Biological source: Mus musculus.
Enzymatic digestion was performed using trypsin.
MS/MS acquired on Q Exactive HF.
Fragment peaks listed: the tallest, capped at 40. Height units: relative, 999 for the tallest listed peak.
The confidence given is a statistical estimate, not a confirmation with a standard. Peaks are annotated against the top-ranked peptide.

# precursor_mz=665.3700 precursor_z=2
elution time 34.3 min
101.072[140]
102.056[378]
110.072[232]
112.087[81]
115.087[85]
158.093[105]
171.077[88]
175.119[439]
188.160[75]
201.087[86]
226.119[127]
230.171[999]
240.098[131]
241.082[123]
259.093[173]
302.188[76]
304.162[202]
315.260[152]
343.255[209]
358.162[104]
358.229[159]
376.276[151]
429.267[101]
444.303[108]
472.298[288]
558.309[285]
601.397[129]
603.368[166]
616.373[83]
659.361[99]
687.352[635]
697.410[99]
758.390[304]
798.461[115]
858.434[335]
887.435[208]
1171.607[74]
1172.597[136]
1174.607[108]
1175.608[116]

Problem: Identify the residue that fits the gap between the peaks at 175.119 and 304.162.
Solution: Gap of 129.043 observed, consistent with residue mass 129.043 for glutamate (E).

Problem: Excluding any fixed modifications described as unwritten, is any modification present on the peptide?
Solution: Yes: a TMT 6/10/11-plex tag on the N-terminus.

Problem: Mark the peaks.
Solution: 175.119 -> y1, 304.162 -> y2, 858.434 -> y7, 343.255 -> b1, 472.298 -> b2, 697.410 -> b4, 798.461 -> b5, 158.093 -> y1-NH3, 315.260 -> a1, 444.303 -> a2, 358.162 -> VEE internal, 101.072 -> imm(Q), 102.056 -> imm(E), 112.087 -> imm(R-NH3), 230.171 -> cleaved tag

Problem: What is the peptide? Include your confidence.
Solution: (+229.16)-LEPQTVEER, 0.99